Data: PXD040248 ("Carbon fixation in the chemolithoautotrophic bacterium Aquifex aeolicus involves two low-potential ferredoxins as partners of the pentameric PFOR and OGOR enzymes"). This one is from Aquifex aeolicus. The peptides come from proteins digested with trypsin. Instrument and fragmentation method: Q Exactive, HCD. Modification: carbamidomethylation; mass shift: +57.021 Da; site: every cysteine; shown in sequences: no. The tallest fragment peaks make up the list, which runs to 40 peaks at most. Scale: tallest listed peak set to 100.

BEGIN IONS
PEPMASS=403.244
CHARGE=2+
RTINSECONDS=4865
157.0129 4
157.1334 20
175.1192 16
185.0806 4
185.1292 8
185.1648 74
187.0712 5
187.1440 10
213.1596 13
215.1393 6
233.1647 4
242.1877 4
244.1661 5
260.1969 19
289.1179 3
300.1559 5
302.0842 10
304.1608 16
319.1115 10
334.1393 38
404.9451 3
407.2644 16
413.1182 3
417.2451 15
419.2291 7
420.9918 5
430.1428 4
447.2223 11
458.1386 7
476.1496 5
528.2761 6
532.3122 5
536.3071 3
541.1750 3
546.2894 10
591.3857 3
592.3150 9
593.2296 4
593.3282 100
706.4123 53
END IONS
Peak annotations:
y_2 260.1969
y_3 407.2644
y_4 536.3071
y_5 593.3282
y_6 706.4123
b_2 213.1596
b_5 546.2894
b_5-H2O 528.2761
a_2 185.1648
a_3 242.1877
internal GE 187.0712
internal LGE 300.1559
internal GEF 334.1393
internal LGEF 447.2223
Candidate: VLGEFLK
How sure: very high
Also possible: none found
Monoisotopic mass: 804.4745 Da | Protein match: Hydrogenase regulation HoxX (hoxX, O67224) | Protein positions: 262-268 | Measured neutral mass: 804.473 Da | Order not fixed by the main ion series: L6-K7